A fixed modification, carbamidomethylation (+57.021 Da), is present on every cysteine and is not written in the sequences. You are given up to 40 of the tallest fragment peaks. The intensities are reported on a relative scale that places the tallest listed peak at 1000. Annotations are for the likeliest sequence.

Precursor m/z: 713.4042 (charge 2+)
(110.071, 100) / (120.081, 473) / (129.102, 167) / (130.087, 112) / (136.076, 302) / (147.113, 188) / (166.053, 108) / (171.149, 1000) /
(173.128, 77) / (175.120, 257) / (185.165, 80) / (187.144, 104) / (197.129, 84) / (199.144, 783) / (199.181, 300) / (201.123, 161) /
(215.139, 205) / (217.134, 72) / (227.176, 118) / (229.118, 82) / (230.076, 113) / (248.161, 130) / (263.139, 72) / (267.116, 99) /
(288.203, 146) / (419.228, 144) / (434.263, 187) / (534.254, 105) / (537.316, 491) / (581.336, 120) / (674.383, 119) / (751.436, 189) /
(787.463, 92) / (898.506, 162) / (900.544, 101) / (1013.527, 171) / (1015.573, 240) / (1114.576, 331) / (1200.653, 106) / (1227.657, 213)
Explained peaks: y1 +K (147.113), y2 +T (248.161), y4 +SV (434.263), y5 +F (581.336), y7 +GL (751.436), y8 +F (898.506), y9 +D (1013.527), y10 +T (1114.576), y11 +I (1227.657), b2 +VV (199.144), y1-H2O (129.102), y1-NH3 (130.087), a2 (171.149), int(VT-CO) (173.128), int(IT-CO) (187.144), int(IT-H2O) (197.129), int(VT) (201.123), int(IT) (215.139), immonium F (120.081)
Plausible peptides: {"VVITDFGLFSVTK": 0.99}
Mods: none; Calculated mass: 1424.7915 Da; Intensity explained: 60%; Observed mass: 1424.794 Da; Order not shown by the fragments: G7-L8, S10-V11

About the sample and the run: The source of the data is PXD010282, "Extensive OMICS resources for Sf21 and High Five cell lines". The study's record names Spodoptera frugiperda and Trichoplusia ni. Recorded for this sample: strain: Sf21; material: cells; extract: tryptic peptides, high pH reversed-phase prefractionated; method: MaxQuant Andromeda peak list, HCD FTMS. Digested with trypsin. Peaks come from MaxQuant's processed lists, in which most multiply charged fragments are given as 1+.